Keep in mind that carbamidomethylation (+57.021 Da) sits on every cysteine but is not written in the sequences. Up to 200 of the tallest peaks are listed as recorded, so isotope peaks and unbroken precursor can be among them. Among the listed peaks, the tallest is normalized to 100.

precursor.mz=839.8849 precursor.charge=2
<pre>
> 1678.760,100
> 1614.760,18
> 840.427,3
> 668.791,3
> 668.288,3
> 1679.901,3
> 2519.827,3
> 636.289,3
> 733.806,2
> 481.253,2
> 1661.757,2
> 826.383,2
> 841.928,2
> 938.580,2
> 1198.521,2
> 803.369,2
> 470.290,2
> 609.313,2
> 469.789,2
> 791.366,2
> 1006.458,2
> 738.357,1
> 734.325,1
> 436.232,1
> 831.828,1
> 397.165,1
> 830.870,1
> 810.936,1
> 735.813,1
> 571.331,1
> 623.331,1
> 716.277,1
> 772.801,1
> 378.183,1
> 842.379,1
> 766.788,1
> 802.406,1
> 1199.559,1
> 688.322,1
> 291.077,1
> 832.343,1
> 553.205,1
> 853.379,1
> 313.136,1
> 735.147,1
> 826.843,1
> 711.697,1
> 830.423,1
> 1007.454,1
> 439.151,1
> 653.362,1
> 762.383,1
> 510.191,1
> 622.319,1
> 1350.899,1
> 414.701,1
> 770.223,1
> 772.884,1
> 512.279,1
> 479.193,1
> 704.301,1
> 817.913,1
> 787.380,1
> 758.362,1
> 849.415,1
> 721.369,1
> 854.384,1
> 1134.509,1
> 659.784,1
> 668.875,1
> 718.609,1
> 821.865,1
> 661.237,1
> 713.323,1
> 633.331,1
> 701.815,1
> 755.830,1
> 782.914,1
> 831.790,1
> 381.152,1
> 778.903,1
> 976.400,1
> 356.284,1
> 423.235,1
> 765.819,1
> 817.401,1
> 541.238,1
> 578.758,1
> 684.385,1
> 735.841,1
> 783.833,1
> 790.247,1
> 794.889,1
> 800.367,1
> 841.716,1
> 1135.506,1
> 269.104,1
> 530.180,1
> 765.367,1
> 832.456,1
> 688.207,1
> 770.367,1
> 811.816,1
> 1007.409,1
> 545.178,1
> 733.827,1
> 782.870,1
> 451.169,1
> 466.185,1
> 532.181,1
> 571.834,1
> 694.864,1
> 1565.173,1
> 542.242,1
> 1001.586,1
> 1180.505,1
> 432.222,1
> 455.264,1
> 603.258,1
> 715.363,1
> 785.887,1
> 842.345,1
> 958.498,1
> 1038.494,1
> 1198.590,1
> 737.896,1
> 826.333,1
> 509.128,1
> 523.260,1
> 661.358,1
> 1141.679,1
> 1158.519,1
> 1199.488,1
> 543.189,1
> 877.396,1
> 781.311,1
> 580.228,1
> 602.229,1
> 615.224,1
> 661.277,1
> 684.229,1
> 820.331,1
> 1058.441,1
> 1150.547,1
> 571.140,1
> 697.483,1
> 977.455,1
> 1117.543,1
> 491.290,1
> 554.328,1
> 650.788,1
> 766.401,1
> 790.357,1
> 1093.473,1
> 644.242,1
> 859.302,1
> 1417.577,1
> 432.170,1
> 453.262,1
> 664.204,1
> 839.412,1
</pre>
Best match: VLMHQEDGM(ox)VSGFGR (confidence 90%)
Modifications: oxidation on M9 | Elemental formula: C70H111N21O23S2 | Error: -3.0 ppm | Share of listed intensity explained: 53% | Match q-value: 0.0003 | Order taken from the database: G8-M9, F13-R15
Matched peaks:
* 436.232 = y4
* 453.262 = a4
* 481.253 = b4
* 523.260 = y5
* 578.758 = b10^2+
* 609.313 = b5
* 622.319 = y6
* 636.289 = y12-64^2+
* 650.788 = b12^2+
* 668.288 = y12^2+
* 668.791 = y12^2+ 13C
* 733.806 = y13^2+
* 738.357 = b6
* 762.383 = y8-64
* 790.357 = y14^2+
* 826.383 = y8
* 830.870 = p-18^2+
* 853.379 = b7
* 854.384 = b7 13C
* 1006.458 = y10-64
* 1007.454 = y10-64 13C
* 1134.509 = y11-64
* 1135.506 = y11-64 13C
* 1180.505 = y11-18
* 1198.521 = y11
* 1678.760 = p

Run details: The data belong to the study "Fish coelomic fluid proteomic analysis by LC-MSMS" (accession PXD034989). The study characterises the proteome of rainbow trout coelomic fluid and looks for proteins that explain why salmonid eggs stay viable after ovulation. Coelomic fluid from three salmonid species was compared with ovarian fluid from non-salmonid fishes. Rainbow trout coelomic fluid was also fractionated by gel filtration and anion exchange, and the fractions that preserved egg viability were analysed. Proteins were proteolysed with trypsin. The mass spectrometer was timsTOF Pro.